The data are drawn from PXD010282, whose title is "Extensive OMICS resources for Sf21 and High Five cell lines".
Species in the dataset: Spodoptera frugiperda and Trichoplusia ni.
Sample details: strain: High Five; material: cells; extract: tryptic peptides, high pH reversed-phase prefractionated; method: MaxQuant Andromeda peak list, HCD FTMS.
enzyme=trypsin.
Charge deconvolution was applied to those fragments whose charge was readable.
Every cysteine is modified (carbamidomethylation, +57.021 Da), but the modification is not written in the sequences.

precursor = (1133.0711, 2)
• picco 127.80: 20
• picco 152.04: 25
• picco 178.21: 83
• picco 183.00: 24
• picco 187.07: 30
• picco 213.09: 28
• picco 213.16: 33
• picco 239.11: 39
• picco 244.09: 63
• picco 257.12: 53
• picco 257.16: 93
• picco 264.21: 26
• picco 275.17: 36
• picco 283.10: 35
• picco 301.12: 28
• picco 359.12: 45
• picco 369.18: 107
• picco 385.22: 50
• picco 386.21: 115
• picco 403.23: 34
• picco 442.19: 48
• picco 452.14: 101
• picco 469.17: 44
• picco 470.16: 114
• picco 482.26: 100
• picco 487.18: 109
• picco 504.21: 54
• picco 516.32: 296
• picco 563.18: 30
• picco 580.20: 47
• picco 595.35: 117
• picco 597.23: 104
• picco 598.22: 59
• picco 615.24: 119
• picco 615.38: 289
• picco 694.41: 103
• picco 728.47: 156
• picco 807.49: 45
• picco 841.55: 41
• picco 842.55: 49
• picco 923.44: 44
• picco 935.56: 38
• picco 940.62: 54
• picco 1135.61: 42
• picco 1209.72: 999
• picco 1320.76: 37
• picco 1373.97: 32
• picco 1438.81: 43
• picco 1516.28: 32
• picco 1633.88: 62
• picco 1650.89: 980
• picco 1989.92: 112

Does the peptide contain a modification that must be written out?
None.

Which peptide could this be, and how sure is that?
GEGDQQPDTQPGDVIIVLQQK
Posterior probability: 0.99

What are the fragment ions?
187.07 = b2, 213.09 = internal PD, 213.16 = internal VI, 244.09 = b3, 257.12 = internal QQ, 257.16 = y2-H2O, 275.17 = y2, 301.12 = internal GDQ, 359.12 = b4, 369.18 = internal PGDV, 385.22 = y3-H2O, 386.21 = y3-NH3, 403.23 = y3, 442.19 = internal QPDT, 469.17 = b5-H2O, 470.16 = b5-NH3, 482.26 = internal PGDVI, 487.18 = b5, 516.32 = y4, 595.35 = internal PGDVII, 597.23 = b6-H2O, 598.22 = b6-NH3, 615.24 = b6, 615.38 = y5, 728.47 = y6, 841.55 = y7, 940.62 = y8, 1209.72 = y11, 1320.76 = y12-NH3, 1438.81 = y13, 1633.88 = y15-NH3, 1650.89 = y15

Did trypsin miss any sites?
None present.